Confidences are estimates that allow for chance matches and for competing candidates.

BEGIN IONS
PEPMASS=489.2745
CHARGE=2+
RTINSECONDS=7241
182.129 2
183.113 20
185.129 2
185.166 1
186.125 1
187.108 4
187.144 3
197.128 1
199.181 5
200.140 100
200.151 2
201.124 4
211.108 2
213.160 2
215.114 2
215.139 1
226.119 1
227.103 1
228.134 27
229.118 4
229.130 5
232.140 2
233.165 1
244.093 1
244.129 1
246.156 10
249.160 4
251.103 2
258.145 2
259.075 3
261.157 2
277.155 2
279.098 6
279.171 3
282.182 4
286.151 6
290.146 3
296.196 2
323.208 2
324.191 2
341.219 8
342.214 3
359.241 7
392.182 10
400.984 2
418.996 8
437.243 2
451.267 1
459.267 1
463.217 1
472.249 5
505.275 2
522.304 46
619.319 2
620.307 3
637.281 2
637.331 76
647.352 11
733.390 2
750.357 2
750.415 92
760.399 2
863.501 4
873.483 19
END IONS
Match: NLIDYIAR
Certainty: near certain, 99%
Other contenders: none
Molecular formula: C44H72N12O13
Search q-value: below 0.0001
Organism: Chlorobaculum tepidum
Peak annotations: 185.129: internal-IA | 200.140: a2 | 201.124: internal-ID-28 | 211.108: b2-17 | 228.134: b2 | 229.118: internal-ID | 229.130: y2-17 | 246.156: y2 | 249.160: internal-YI-28 | 251.103: internal-DY-28 | 277.155: internal-YI | 279.098: internal-DY | 323.208: b3-18 | 324.191: b3-17 | 341.219: b3 | 342.214: y3-17 | 359.241: y3 | 392.182: internal-IDY | 463.217: internal-DYIA | 505.275: y4-17 | 522.304: y4 | 620.307: y5-17 | 637.331: y5 | 733.390: y6-17 | 750.415: y6 | 863.501: y7

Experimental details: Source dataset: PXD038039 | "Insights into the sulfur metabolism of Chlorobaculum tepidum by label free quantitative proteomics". The sample was sourced from Chlorobaculum tepidum TLS. The enzyme used for digestion was trypsin. Ion dissociation was performed by HCD.